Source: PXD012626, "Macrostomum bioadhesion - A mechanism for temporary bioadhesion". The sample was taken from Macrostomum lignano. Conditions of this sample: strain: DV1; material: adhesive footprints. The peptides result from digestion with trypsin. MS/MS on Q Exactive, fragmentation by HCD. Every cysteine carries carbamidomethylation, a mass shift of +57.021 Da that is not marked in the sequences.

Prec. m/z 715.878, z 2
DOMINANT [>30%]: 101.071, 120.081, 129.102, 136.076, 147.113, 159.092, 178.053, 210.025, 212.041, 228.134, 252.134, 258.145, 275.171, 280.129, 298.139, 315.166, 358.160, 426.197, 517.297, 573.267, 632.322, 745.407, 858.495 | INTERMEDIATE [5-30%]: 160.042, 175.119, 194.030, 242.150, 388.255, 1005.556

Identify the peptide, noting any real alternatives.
{"[Gln->pyro-Glu]-QSVQFIIDELQK": 0.99}

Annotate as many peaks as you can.
745.407 (y6), 426.197 (b4), 101.071 (imm. Q), 298.139 (b3), 573.267 (b5), 120.081 (imm. F), 228.134 (int(VQ)), 258.145 (y2-17), 858.495 (y7), 280.129 (b3-18), 315.166 (int(SVQ)), 275.171 (y2), 358.160 (int(IDE)), 632.322 (y5), 147.113 (y1), 129.102 (y1-18), 517.297 (y4), 1005.556 (y8), 388.255 (y3), 242.150 (int(LQ))

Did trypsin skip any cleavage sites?
No.

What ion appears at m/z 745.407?
That's y6 at m/z 745.407, in other words the last 6 residues (IDELQK), charge 1+.

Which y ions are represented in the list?
y1, y2, y3, y4, y5, y6, y7 and y8.

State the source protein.
Receptor protein-tyrosine kinase (A0A1I8GUD0), residues 1334 to 1345; the same sequence is also encoded elsewhere (other genes: 3).